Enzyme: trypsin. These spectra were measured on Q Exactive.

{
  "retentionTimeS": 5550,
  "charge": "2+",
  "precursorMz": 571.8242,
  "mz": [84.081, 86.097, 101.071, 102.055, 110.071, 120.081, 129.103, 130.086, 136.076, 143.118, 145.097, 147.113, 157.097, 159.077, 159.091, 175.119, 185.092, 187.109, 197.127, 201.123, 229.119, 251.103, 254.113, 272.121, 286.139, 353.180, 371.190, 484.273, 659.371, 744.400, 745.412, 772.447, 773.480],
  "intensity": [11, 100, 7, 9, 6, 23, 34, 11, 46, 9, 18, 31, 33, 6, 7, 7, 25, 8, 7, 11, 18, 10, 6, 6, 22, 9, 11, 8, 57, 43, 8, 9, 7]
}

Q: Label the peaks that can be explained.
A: 147.113 y1, 659.371 y6, 772.447 y7, 185.092 b2, 272.121 b3, 371.190 b4, 484.273 b5, 129.103 y1-H2O, 130.086 y1-NH3, 254.113 b3-H2O, 353.180 b4-H2O, 157.097 a2, 201.123 internal SI, 84.081 imm K-NH3, 86.097 imm L/I

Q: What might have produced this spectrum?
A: SPSVLPSITNK
Reliability: 99%

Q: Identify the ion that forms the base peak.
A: You are looking at imm L/I at m/z 86.097, which corresponds to the immonium ion of leucine or isoleucine.

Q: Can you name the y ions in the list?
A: y1, y6 and y7.